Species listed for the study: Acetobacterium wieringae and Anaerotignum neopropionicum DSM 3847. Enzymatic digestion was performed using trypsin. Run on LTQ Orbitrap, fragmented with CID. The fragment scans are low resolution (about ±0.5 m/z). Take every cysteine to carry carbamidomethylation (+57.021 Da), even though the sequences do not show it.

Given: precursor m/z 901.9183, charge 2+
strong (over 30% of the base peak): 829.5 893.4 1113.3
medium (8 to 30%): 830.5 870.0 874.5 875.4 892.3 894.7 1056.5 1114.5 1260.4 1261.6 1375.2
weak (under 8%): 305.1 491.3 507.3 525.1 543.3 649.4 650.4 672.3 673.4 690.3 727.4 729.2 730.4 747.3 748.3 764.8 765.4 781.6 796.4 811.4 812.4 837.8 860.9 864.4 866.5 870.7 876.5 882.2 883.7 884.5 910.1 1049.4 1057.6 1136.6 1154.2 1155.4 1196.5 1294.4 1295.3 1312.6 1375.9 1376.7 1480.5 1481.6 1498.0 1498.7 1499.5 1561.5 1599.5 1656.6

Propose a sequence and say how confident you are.
AGLGEDFGYPM[Oxidation]GTSVTGK
Confidence in the match: secure

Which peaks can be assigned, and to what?
y3 (305.1) | y5 (491.3) | b6-H2O (525.1) | b6 (543.3) | y7 (649.4) | y7 13C (650.4) | b7-H2O (672.3) | b7-H2O 13C (673.4) | b7 (690.3) | b8-H2O (729.2) | b8 (747.3) | b8 13C (748.3) | y8 (796.4) | y16 2+ (837.8) | y17 2+ (866.5) | y9-H2O (875.4) | b9-H2O (892.3) | y9 (893.4) | y10 (1056.5) | y10 13C (1057.6) | y11 (1113.3) | y11 13C (1114.5) | y12 (1260.4) | y12 13C (1261.6) | b13-H2O (1294.4) | b13 (1312.6) | y13 (1375.2) | b15-H2O (1480.5) | b15-H2O 13C (1481.6) | b15 (1498.7) | b15 13C (1499.5) | y15 (1561.5) | b16 (1599.5)

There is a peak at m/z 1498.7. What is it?
The peak at m/z 1498.7 comes from b15, that is, the first 15 residues (AGLGEDFGYPMGTSV), charge 1+.

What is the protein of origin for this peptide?
[FeFe] hydrogenase, group A (LNN31_04065, A0ABY6HGH6, Acetobacterium wieringae), residues 236 to 253; the same sequence is also encoded elsewhere (other genes: 2).

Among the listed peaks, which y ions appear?
y3, y5, y7, y8, y9, y10, y11, y12, y13, y15, y16 and y17.